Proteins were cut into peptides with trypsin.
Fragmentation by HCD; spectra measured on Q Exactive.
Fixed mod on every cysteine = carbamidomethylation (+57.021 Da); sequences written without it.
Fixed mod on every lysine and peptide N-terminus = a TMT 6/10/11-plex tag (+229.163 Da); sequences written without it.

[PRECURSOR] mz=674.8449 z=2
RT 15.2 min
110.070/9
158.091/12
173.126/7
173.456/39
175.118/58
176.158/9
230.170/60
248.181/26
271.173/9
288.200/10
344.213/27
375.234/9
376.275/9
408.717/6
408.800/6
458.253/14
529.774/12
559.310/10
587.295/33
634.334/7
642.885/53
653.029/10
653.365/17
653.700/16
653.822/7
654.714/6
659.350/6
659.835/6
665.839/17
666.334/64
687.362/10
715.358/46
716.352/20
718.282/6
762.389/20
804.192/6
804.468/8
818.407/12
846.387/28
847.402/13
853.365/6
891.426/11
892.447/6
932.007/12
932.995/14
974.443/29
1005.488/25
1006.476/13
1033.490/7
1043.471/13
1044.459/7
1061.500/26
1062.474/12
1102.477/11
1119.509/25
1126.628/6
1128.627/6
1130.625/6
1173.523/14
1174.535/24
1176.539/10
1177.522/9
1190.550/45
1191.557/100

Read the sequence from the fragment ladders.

Precursor m/z 674.8449, charge 2+, neutral mass 1347.675 Da.

The y-ion series, read from the C-terminus, with a start of 19.018 (water plus a proton):
y1 175.118: +156.100 = R
y2 288.200: +113.082 = L/I
y3 375.234: +87.034 = S
y5 634.334: +259.100 = maybe C(+57.02) + V, or M + Q; order not shown
y6 762.389: +128.055 = Q
y7 891.426: +129.037 = E
y8 1005.488: +114.062 = N
Difference between MH+ and the last y ion: 343.19 = N with the terminal +229.16

Start at 1.007 (a proton) and follow the b series from the N-terminus:
b1 344.213: +343.206 = N with the terminal +229.16
b2 458.253: +114.040 = N
b3 587.295: +129.042 = E
b4 715.358: +128.063 = Q
b5 846.387: +131.029 = M
b6 974.443: +128.056 = Q
Last b ion to whole peptide (MH+, less water): 356.23 = a gap, left open

Answer: the peptide is NNEQMQSLR, with calculated mass 1347.677 Da. Caveat: nothing in these steps tells L from I.

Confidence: 99%
Peak labels: 175.118 is y1, 288.200 is y2, 375.234 is y3, 634.334 is y5, 762.389 is y6, 891.426 is y7, 1005.488 is y8, 344.213 is b1, 458.253 is b2, 587.295 is b3, 715.358 is b4, 846.387 is b5, 974.443 is b6, 1061.500 is b7, 158.091 is y1-17, 271.173 is y2-17, 1043.471 is b7-18, 1044.459 is b7-17, 559.310 is a3, 687.362 is a4, 1033.490 is a7, 665.839 is parent-18^2+, 666.334 is parent-17^2+, 230.170 is cleaved tag